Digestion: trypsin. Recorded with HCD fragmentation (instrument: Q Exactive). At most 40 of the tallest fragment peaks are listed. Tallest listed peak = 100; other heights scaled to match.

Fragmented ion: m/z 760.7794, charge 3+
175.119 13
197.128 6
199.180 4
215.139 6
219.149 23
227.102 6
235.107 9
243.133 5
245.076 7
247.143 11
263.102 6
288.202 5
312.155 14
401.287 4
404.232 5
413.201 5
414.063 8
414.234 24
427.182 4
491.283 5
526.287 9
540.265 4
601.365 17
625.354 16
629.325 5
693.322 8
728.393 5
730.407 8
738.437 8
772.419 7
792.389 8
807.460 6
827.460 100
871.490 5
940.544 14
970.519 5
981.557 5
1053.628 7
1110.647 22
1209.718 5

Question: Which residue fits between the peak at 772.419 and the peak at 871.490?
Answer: The residue matching the gap of 99.071 is valine (V), residue mass 99.068.

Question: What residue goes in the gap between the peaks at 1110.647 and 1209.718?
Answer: Observed 99.071, residue mass 99.068, matched to valine (V).

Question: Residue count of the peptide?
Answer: It has 21 residues.

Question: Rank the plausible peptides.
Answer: VFPVDTLVLSVGLLPEAELLR
Estimated confidence: 0.99
Next best: none

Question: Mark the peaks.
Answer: 175.119 (y1), 197.128 (int. PV), 215.139 (int. TL), 219.149 (a2), 227.102 (int. PE), 243.133 (int. EL), 247.143 (b2), 288.202 (y2), 312.155 (int. PVD), 401.287 (y3), 413.201 (int. PVDT), 414.234 (y7(2+)), 427.182 (int. PEAE), 526.287 (int. PVDTL), 540.265 (int. PEAEL), 601.365 (y5), 625.354 (int. PVDTLV), 730.407 (y6), 772.419 (b7), 827.460 (y7), 871.490 (b8), 940.544 (y8), 1053.628 (y9), 1110.647 (y10), 1209.718 (y11)

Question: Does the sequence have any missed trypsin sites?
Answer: Zero missed sites.